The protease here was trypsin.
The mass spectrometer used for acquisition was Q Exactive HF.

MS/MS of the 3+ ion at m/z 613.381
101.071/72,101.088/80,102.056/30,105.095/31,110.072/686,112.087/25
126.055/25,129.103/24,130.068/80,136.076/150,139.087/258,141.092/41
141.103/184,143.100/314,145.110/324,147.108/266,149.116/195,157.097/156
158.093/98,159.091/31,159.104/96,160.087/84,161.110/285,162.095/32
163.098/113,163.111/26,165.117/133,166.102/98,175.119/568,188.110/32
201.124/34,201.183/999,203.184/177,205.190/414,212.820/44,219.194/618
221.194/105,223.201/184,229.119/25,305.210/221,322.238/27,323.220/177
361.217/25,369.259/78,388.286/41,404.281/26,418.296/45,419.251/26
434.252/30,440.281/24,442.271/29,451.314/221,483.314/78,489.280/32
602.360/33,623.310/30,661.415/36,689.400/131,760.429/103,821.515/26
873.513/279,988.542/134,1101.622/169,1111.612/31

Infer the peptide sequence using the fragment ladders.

The precursor ion at m/z 613.381 carries charge 3+, so its neutral mass is 1837.121 Da.

The y series is read from the C-terminus and starts from water plus a proton (19.018):
y1 175.119: +156.101 = R
y 361.217: +186.098 = a gap that could be W, or S + V
y 489.280: +128.063 = Q
y 602.360: +113.080 = L/I
y 760.429: +158.069 = a gap that could be A + S, or G + T
y 873.513: +113.084 = L/I
y 988.542: +115.029 = D
y 1101.622: +113.080 = L/I
From the end of the y ladder to the whole peptide (MH+): 736.51 = K(+304.21) with the terminal +304.21

What the steps support is [iTRAQ8plex]-K[iTRAQ8plex]LDL{158.069}LQ{186.098}R; they leave the rest open. Read L as L or I.

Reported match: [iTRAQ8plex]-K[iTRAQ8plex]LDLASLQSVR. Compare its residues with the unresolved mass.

- AS: calculated 158.069, observed 158.069
- SV: calculated 186.100, observed 186.098
The whole peptide comes to 1837.125 Da, against 1837.121 measured.

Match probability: 0.99
Ions assigned:
| m/z | ion |
|---|---|
| 175.119 | y1 |
| 361.217 | y3 |
| 489.280 | y4 |
| 602.360 | y5 |
| 760.429 | y7 |
| 873.513 | y8 |
| 988.542 | y9 |
| 1101.622 | y10 |
| 369.259 | b1 2+ |
| 483.314 | b3 2+ |
| 158.093 | y1-NH3 |
| 101.071 | Imm-Q |
| 112.087 | Imm-R-NH3 |
| 305.210 | cleaved tag |